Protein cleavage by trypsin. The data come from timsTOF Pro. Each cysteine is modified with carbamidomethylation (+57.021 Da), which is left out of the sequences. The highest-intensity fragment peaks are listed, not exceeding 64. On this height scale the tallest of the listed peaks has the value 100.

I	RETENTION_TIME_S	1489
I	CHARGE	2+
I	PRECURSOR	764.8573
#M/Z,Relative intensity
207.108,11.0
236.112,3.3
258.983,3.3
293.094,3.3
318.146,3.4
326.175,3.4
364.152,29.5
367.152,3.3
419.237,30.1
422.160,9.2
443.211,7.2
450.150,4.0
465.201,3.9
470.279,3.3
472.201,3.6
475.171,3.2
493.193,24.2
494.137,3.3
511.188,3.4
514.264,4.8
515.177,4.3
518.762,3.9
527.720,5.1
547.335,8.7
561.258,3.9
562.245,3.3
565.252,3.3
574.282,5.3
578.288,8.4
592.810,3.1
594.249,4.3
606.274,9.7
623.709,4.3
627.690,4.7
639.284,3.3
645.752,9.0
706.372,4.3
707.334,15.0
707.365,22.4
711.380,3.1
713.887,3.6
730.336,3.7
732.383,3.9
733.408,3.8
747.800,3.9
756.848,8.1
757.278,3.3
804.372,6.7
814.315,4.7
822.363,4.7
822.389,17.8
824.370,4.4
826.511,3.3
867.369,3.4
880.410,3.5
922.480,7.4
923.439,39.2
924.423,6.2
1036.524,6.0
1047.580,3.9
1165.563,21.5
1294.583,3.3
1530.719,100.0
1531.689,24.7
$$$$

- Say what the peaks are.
  y3 +PFR = 419.24, y4 +K = 547.34, y5 +C = 707.37, y6 +N(deam) = 822.39, y7 +T = 923.44, y8 +I = 1036.52, y8^2+ = 518.76, y9 +E = 1165.56, b3 +AYE = 364.15, b4 +E = 493.19, b5 +I = 606.27, b6 +T = 707.33, b7 +N(deam) = 822.36, y9-H2O^2+ = 574.28, y10-NH3^2+ = 639.28, a4 = 465.20

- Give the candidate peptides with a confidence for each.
  AYEEITN(deam)CKPFR
Posterior probability: 99%

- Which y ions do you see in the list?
  y3, y4, y5, y6, y7, y8 and y9.

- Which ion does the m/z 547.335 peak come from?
  It is y4 at m/z 547.335: the last 4 residues (KPFR), charge 1+.

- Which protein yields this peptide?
  TonB-dependent outer membrane receptor ChvT (chvT, A0A0H3CCA6), residues 592 to 603.